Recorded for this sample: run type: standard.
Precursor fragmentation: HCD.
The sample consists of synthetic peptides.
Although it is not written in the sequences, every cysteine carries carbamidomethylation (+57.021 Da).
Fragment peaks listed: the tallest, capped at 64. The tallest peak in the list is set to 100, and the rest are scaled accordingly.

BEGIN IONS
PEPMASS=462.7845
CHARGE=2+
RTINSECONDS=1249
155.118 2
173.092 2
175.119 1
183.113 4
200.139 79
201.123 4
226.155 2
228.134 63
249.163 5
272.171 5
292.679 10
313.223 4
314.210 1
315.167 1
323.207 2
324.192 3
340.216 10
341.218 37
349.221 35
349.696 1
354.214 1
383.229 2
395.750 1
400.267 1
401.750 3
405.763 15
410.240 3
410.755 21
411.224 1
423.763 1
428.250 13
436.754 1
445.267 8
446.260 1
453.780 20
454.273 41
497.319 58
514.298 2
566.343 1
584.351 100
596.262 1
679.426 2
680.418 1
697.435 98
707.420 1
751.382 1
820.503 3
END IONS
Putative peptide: NLLSPKPR - 99%
Molecular formula: C41H73N13O11
Calculated mass: 923.5553 Da
Precursor mass error: -0.9 ppm
Stretches of unproven order: none
Peak identities:
175.119: y1
183.113: int. LS-H2O
200.139: a2
201.123: int. LS
226.155: int. PK
228.134: b2
249.163: y4++
272.171: y2
292.679: y5++
313.223: a3
314.210: int. LLS
323.207: b3-H2O
324.192: b3-NH3
340.216: y6-H2O++
341.218: b3
349.221: y6++
400.267: y3
405.763: y7++
410.240: b4-H2O
411.224: b4-NH3
428.250: b4
453.780: p-H2O++
454.273: p-NH3++
497.319: y4
566.343: y5-H2O
584.351: y5
679.426: y6-H2O
697.435: y6